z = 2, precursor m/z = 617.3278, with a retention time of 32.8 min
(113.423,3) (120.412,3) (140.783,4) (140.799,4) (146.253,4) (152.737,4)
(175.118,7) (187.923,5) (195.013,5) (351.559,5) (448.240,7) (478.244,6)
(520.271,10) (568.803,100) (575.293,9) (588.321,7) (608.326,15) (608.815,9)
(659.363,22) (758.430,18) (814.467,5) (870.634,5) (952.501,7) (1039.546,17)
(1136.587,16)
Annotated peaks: y1 175.12, y5 588.32, y6 659.36, y7 758.43, y8²⁺ 448.24, y9 952.50, y10 1039.55, y10²⁺ 520.27, y11 1136.59, y11²⁺ 568.80, b6 575.29, p-H2O²⁺ 608.33, p-NH3²⁺ 608.82
Suggested sequence: PPSGHVAGVWAR
Confidence: very strong, 99%
Theoretical neutral mass: 1232.6414 Da
Backbone bonds with an ion: 8 of 11
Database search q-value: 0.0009
Protein: Phage tail sheath protein (FEAC_28460, A0A0D8FR14)
Residues: 338-349
Taxon: Ferrimicrobium acidiphilum
Neutral mass: 1232.641 Da
Peptide ends: one end was not made by the enzyme
Order not shown by the fragments: G8-A11

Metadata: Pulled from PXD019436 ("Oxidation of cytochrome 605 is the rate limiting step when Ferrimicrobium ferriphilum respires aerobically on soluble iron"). Material from Ferrimicrobium acidiphilum DSM 19497 was analysed. Experimental condition: strain: DSM 19497; material: cells. Digestion enzyme: trypsin. Mass spectrometer: Orbitrap Fusion. Fragmentation method: HCD.